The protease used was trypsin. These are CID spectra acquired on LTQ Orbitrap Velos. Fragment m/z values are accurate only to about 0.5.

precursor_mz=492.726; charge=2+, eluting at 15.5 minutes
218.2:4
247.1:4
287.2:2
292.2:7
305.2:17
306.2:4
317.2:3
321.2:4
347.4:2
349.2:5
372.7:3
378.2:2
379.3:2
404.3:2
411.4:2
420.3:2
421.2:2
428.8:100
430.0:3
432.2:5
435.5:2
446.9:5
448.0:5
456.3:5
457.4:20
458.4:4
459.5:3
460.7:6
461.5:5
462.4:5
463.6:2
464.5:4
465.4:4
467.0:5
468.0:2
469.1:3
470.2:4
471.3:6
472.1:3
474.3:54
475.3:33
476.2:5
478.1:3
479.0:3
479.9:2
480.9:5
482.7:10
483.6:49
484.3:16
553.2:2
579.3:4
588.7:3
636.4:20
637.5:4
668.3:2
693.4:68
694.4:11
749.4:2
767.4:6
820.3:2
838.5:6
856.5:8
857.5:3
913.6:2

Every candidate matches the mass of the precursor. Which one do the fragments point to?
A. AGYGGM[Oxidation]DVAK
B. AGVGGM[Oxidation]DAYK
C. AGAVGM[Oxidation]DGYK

A, i.e. AGYGGM[Oxidation]DVAK.

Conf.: 0.99
Matched peaks:
* 218.2 = y2
* 317.2 = y3
* 432.2 = y4
* 579.3 = y5
* 636.4 = y6
* 693.4 = y7
* 856.5 = y8
* 428.8 = y8(2+)
* 457.4 = y9(2+)
* 292.2 = b3
* 349.2 = b4
* 553.2 = b6
* 668.3 = b7
* 767.4 = b8
* 749.4 = b8-18
* 321.2 = a4
* 483.6 = parent-18(2+)
* 637.5 = y6 13C
* 694.4 = y7 13C
* 857.5 = y8 13C